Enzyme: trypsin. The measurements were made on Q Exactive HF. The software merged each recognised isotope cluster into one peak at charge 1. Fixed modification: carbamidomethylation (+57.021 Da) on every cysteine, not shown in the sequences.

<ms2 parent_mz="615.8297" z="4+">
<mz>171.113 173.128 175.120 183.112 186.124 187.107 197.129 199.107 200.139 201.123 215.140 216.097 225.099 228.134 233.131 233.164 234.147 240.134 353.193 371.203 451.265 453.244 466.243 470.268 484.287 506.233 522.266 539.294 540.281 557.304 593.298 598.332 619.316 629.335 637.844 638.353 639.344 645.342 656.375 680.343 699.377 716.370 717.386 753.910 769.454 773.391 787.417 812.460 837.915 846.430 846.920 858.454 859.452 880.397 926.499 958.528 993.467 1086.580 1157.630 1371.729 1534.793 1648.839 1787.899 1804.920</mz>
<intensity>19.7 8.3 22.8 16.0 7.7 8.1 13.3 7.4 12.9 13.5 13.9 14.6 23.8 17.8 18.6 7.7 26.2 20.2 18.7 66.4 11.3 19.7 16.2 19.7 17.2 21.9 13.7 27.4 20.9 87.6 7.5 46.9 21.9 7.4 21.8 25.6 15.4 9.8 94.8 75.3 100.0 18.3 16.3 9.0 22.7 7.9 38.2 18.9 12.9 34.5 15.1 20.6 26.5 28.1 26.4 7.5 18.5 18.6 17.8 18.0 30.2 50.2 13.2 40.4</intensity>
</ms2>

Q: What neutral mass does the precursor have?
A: 2459.290 Da, calculated as (m/z − 1.00728) × 4.

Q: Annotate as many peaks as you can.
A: 234.147 = y2 +SK, 371.203 = y3 +H, 484.287 = y4 +I, 598.332 = y5 +N, 699.377 = y6 +T, 812.460 = y7 +L, 926.499 = y8 +N, 846.430 = y14^2+, 1804.920 = y15 +I, 186.124 = b2 +KG, 470.268 = b5 +LGN, 557.304 = b6 +S, 656.375 = b7 +V, 769.454 = b8 +I, 637.844 = b12^2+, 1371.729 = b13 +P, 1534.793 = b14 +Y, 1648.839 = b15 +N, 353.193 = y3-18, 837.915 = y14-17^2+, 1787.899 = y15-17, 453.244 = b5-17, 539.294 = b6-18, 540.281 = b6-17, 638.353 = b7-18, 639.344 = b7-17, 629.335 = b12-17^2+, 171.113 = internal GL, 187.107 = internal SV, 197.129 = internal LT-18, 200.139 = internal NL-28, 215.140 = internal LT, 216.097 = internal TN, 225.099 = internal HS, 228.134 = internal NL, 466.243 = internal TNIH, 506.233 = internal FSRD

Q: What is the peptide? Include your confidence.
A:
- KGLGNSVIFSRDPYNLTNIHSK [near certain]

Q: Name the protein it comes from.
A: Ribosomal eL28/Mak16 domain-containing protein (BJF96_g4611, A0A2J8DQP3), residues 28 to 49.